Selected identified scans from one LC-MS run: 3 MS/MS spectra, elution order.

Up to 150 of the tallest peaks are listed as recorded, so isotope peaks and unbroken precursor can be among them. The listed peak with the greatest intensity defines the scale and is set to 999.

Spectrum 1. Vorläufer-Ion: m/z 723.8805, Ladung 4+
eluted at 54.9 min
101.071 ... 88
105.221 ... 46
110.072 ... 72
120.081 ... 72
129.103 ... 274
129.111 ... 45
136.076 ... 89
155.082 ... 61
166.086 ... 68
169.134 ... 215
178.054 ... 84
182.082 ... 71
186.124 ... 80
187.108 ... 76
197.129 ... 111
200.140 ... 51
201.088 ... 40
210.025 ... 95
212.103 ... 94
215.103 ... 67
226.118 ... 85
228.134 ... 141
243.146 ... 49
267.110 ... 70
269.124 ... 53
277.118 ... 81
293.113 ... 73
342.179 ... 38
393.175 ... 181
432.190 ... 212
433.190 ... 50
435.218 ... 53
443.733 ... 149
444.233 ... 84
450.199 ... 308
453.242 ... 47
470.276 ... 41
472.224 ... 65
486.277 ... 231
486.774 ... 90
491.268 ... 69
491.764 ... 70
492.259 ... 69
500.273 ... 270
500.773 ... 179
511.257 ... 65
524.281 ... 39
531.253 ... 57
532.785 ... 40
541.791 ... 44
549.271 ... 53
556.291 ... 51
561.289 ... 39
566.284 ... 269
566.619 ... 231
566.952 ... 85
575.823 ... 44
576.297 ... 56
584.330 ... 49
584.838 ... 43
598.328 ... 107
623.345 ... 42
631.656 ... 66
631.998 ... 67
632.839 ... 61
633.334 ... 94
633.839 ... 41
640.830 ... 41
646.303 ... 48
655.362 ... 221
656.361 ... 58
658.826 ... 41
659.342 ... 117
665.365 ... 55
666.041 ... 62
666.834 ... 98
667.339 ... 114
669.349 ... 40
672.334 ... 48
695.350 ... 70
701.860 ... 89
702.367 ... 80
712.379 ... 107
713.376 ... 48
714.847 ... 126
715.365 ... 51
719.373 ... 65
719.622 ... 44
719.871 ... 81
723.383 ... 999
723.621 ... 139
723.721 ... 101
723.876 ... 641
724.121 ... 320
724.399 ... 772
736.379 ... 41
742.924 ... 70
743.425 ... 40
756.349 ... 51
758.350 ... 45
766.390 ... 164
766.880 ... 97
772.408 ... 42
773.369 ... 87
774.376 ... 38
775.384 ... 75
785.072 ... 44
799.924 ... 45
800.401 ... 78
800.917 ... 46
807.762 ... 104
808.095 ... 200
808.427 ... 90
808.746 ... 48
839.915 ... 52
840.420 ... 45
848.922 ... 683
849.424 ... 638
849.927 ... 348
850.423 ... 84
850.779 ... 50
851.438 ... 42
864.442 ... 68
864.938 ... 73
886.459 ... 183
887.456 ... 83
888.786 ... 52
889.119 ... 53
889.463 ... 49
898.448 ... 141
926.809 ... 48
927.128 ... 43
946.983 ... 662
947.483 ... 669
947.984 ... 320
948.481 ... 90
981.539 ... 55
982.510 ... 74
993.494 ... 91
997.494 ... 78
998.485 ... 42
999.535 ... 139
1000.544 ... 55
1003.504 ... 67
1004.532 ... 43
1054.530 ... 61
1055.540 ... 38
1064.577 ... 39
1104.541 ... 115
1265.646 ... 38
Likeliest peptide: INNKAC[+57.0215]GKIPVPQQVARDQDKVHEF via the M+1 peak
Estimated confidence: firm
Not ruled out: n/a
Calculated mass: 2890.4872 Da
Bond coverage: 16 of 24
Peak annotations: 848.922: y(14)(2+); 947.483: y(16)(2+) isotope; 946.983: y(16)(2+); 849.424: y(14)(2+) isotope; 849.927: y(14)(2+) 2nd isotope; 947.984: y(16)(2+) 2nd isotope; 500.273: b(9)(2+); 566.284: y(14)(3+); 566.619: y(14)(3+) isotope; 169.134: int. PV-CO; 432.190: y(3); 808.095: y(21)(3+); 886.459: b(8); 500.773: b(9)(2+) isotope; 443.733: b(8)(2+); 228.134: b(2); 898.448: y(15)(2+); 999.535: b(9); 659.342: y(5); 197.129: int. PV; 598.328: b(11)(2+); 808.427: y(21)(3+) isotope; 948.481: y(16)(2+) 3rd isotope; 101.071: imm Q; 226.118: int. PQ; 566.952: y(14)(3+) 2nd isotope; 850.423: y(14)(2+) 3rd isotope; 444.233: b(8)(2+) isotope; 887.456: b(8) isotope; 719.871: p-NH3(4+) 2nd isotope; 277.118: y(2)-H2O; 186.124: int. GK; 800.401: y(13)(2+); 982.510: b(9)-NH3; 110.072: imm H; 120.081: imm F; 491.764: b(9)-NH3(2+); 267.110: int. HE; 491.268: b(9)-H2O(2+); 166.086: y(1); 631.656: y(16)(3+); 719.373: p-NH3(4+); 531.253: y(4); 1000.544: b(9) isotope; 981.539: b(9)-H2O; 435.218: b(8)-NH3(2+); 889.119: y(23)(3+) isotope; 839.915: y(14)-H2O(2+); 888.786: y(23)(3+); 200.140: a(2); 433.190: y(3) isotope; 850.779: y(22)(3+); 243.146: int. NK; 926.809: y(24)(3+); 672.334: y(11)(2+); 453.242: b(4)-NH3; 840.420: y(14)-H2O(2+) isotope; 758.350: b(7); 719.622: p-NH3(4+) isotope; 470.276: b(4); 736.379: y(12)(2+); 669.349: y(17)(3+); 524.281: b(5)-NH3; 342.179: b(3)

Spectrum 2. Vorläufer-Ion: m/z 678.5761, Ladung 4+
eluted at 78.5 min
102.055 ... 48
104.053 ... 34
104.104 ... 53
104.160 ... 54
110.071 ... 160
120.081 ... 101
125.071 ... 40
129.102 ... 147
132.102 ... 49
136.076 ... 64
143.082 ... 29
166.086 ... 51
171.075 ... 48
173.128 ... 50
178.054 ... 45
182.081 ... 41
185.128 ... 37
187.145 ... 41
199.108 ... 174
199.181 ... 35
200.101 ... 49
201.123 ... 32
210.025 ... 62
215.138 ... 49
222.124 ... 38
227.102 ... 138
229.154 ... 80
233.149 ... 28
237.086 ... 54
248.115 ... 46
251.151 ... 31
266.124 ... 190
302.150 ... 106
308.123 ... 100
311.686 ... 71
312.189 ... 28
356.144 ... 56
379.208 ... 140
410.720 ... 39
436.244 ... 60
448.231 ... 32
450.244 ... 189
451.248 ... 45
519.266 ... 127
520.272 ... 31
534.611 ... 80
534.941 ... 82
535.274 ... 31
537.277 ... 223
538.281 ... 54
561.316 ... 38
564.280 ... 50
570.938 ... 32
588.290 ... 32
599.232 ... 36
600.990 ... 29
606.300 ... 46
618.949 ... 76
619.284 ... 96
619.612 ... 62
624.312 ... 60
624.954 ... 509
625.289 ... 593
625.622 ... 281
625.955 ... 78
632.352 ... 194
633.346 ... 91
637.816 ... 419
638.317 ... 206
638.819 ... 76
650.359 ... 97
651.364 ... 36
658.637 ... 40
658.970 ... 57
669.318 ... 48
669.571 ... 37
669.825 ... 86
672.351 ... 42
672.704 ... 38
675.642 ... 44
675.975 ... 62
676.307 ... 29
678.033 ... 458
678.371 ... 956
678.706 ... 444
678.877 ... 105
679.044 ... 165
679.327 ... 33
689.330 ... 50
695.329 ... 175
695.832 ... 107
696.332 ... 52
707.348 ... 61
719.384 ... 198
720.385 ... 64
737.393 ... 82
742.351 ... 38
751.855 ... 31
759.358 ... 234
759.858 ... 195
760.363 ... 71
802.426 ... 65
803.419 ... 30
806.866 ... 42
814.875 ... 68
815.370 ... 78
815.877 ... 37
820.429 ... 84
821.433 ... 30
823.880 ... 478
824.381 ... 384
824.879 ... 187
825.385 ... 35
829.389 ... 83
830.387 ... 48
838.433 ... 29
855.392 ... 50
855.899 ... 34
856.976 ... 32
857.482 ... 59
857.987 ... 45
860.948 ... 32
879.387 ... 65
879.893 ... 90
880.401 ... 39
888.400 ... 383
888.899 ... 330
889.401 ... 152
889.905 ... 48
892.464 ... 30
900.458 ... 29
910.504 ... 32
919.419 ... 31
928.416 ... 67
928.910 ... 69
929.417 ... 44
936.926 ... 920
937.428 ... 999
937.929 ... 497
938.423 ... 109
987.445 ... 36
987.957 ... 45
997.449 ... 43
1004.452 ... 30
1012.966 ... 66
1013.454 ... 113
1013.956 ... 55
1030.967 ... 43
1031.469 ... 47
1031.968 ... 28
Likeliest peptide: GAHLASISTPEEQDFINNRYREY via the M+1 peak
Estimated confidence: firm
Not ruled out: n/a
Calculated mass: 2709.2783 Da
Bond coverage: 14 of 22
Peak annotations: 937.428: y(14)(2+) isotope; 936.926: y(14)(2+); 625.289: y(14)(3+) isotope; 624.954: y(14)(3+); 937.929: y(14)(2+) 2nd isotope; 823.880: y(12)(2+); 637.816: y(9)(2+); 824.381: y(12)(2+) isotope; 888.400: y(13)(2+); 888.899: y(13)(2+) isotope; 625.622: y(14)(3+) 2nd isotope; 759.358: y(11)(2+); 537.277: b(6); 638.317: y(9)(2+) isotope; 719.384: b(8)-H2O; 759.858: y(11)(2+) isotope; 632.352: b(7)-H2O; 266.124: b(3); 450.244: b(5); 824.879: y(12)(2+) 2nd isotope; 695.329: y(10)(2+); 199.108: int. TP; 110.071: imm H; 889.401: y(13)(2+) 2nd isotope; 379.208: b(4); 227.102: int. PE; 519.266: b(6)-H2O; 938.423: y(14)(2+) 3rd isotope; 695.832: y(10)(2+) isotope; 120.081: imm F; 650.359: b(7); 879.893: y(13)-NH3(2+); 820.429: b(9)-H2O; 737.393: b(8); 625.955: y(14)(3+) 3rd isotope; 815.370: y(12)-NH3(2+); 638.819: y(9)(2+) 2nd isotope; 760.363: y(11)(2+) 2nd isotope; 928.910: y(14)-NH3(2+) isotope; 814.875: y(12)-H2O(2+); 928.416: y(14)-NH3(2+); 879.387: y(13)-H2O(2+); 136.076: imm Y; 720.385: b(8)-H2O isotope; 658.970: y(15)(3+) isotope; 356.144: int. PEE; 538.281: b(6) isotope; 696.332: y(10)(2+) 2nd isotope; 564.280: y(8)(2+); 173.128: int. SI-CO; 102.055: imm E; 889.905: y(13)(2+) 3rd isotope; 1031.469: y(16)(2+) isotope; 248.115: b(3)-H2O; 451.248: b(5) isotope; 929.417: y(14)-NH3(2+) 2nd isotope; 1030.967: y(16)(2+); 997.449: y(7)-NH3; 182.081: y(1); 658.637: y(15)(3+); 880.401: y(13)-NH3(2+) isotope; 410.720: b(9)-H2O(2+); 815.877: y(12)-NH3(2+) isotope; 185.128: int. LA; 987.445: y(15)(2+); 599.232: int. PEEQD; 651.364: b(7) isotope; 825.385: y(12)(2+) 3rd isotope; 201.123: int. SI; 588.290: b(12)-H2O(2+); 520.272: b(6)-H2O isotope; 251.151: int. HL; 821.433: b(9)-H2O isotope; 838.433: b(9); 1031.968: y(16)(2+) 2nd isotope

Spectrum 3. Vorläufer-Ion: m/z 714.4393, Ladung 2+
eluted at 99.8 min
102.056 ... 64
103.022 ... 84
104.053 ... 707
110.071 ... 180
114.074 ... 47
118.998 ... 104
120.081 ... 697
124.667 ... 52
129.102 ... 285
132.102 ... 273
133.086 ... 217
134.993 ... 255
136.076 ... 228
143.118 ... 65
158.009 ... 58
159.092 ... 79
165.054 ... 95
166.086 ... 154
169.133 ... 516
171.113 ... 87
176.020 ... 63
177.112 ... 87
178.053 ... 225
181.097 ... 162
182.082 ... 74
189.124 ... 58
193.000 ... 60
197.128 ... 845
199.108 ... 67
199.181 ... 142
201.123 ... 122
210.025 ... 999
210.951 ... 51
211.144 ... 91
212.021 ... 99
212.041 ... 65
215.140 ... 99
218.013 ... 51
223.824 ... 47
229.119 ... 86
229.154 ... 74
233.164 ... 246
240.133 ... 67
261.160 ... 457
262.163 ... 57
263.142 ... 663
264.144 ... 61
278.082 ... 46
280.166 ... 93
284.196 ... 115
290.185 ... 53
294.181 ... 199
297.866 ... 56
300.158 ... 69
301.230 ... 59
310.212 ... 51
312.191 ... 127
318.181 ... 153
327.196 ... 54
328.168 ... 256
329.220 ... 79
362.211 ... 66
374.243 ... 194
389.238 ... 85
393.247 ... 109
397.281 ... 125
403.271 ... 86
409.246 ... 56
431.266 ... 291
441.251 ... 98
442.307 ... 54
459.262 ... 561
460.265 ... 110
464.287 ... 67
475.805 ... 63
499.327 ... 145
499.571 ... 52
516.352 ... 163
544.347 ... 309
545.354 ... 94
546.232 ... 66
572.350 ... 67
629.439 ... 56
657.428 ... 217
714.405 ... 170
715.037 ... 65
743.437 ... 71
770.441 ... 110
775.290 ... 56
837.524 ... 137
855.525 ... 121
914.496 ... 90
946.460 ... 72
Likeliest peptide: FLLIGLPTIPVML via the M+1 peak
Estimated confidence: firm
Not ruled out: n/a
Calculated mass: 1425.8669 Da
Bond coverage: 9 of 12
Peak annotations: 104.053: imm M; 120.081: imm F; 263.142: y(2); 459.262: y(4); 261.160: b(2); 544.347: b(5); 132.102: y(1); 328.168: int. PVM; 233.164: a(2); 657.428: b(6); 294.181: int. LPT-H2O; 374.243: b(3); 516.352: a(5); 837.524: b(8)-H2O; 312.191: int. LPT; 397.281: int. LLIG; 855.525: b(8); 284.196: int. LIG; 460.265: y(4) isotope; 770.441: y(7); 441.251: y(4)-H2O; 545.354: b(5) isotope; 572.350: y(5); 362.211: y(3); 264.144: y(2) isotope; 262.163: b(2) isotope; 409.246: int. PTIP; 629.439: a(6); 310.212: int. IPV

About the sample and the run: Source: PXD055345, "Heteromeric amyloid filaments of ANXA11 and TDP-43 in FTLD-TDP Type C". Organism of origin: Homo sapiens. The sample: material: prefrontal cortex, sarkosyl-insoluble filament extract; clinical group: FTLD-TDP type C; extract: sarkosyl-insoluble, chymotrypsin digest; fraction: 4. The protease here was chymotrypsin. Tandem mass spectra were obtained on Q Exactive Plus by means of HCD fragmentation.